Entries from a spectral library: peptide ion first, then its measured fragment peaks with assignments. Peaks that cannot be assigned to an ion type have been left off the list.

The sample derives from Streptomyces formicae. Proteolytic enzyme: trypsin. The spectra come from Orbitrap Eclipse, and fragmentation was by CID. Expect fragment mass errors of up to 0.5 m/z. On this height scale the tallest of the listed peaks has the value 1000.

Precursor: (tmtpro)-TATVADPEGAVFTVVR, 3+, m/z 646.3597
274.16(83) (y2)
373.25(108) (y3)
474.32(186) (y4)
537.81(1000) (y10^2)
560.37(93) (b3-18)
578.34(150) (b3)
595.40(187) (y11^2)
609.36(468) (b10^2)
621.41(295) (y5)
631.11(85) (y12^2)
658.86(162) (b11^2)
677.47(132) (b4)
720.45(168) (y6)
732.39(129) (b12^2)
748.52(151) (b5)
782.85(147) (b13^2)
823.45(228) (b14-18^2)
848.55(131) (y8)
863.53(747) (b6)
864.47(176) (b6 isotope)
881.90(98) (b15^2)
1074.64(248) (y10)
1075.55(107) (y10 isotope)
Confidence: 99%

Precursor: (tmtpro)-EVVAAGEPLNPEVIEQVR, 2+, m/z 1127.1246
402.20(38) (y3)
434.29(216) (b1)
505.36(42) (a2)
531.28(39) (y4)
533.32(220) (b2)
604.41(41) (a3)
632.41(253) (b3)
644.41(55) (y5)
703.45(253) (b4)
743.48(60) (y6)
774.42(275) (b5)
831.49(94) (b6)
932.48(59) (a7)
960.51(700) (b7)
961.52(50) (b7 isotope)
969.53(369) (y8)
970.47(56) (y8 isotope)
1083.58(153) (y9)
1170.69(83) (b9)
1196.71(46) (y10)
1284.69(246) (b10)
1285.72(51) (b10 isotope)
1293.72(1000) (y11)
1294.69(178) (y11 isotope)
1422.77(125) (y12)
1479.77(514) (y13)
1480.77(94) (y13 isotope)
1550.81(393) (y14)
1551.83(99) (y14 isotope)
1609.78(45) (b13)
1621.83(463) (y15)
1622.81(136) (y15 isotope)
1720.87(284) (y16)
1721.82(68) (y16 isotope)
1722.91(39) (b14)
1819.97(189) (y17)
1820.92(39) (y17 isotope)
Confidence: 99%

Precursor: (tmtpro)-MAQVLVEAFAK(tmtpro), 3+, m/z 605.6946
424.24(73) (b5^2)
451.35(1000) (y1)
452.31(91) (y1 isotope)
473.75(219) (b6^2)
522.40(652) (y2)
523.35(114) (y2 isotope)
538.41(432) (b7^2)
573.81(961) (b8^2)
647.32(749) (b9^2)
669.48(244) (y3)
670.34(42) (y3 isotope)
682.85(998) (b10^2)
740.55(36) (y4)
Confidence: 99%

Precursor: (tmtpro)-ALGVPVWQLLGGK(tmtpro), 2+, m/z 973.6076
376.28(80) (b1)
451.40(32) (y1)
489.37(86) (b2)
508.43(56) (y2)
546.37(228) (b3)
565.40(190) (y3)
617.44(107) (a4)
645.46(569) (b4)
646.44(39) (b4 isotope)
678.47(111) (y4)
791.62(83) (y5)
841.58(114) (b6)
902.57(27) (y6-17)
919.63(82) (y6)
1027.63(55) (b7)
1105.67(128) (y7)
1106.67(21) (y7 isotope)
1155.70(69) (b8)
1268.78(126) (b9)
1301.83(1000) (y9)
1381.88(178) (b10)
1400.88(41) (y10)
1438.88(63) (b11)
1457.88(125) (y11)
1495.92(33) (b12)
1570.98(87) (y12)
Confidence: 99%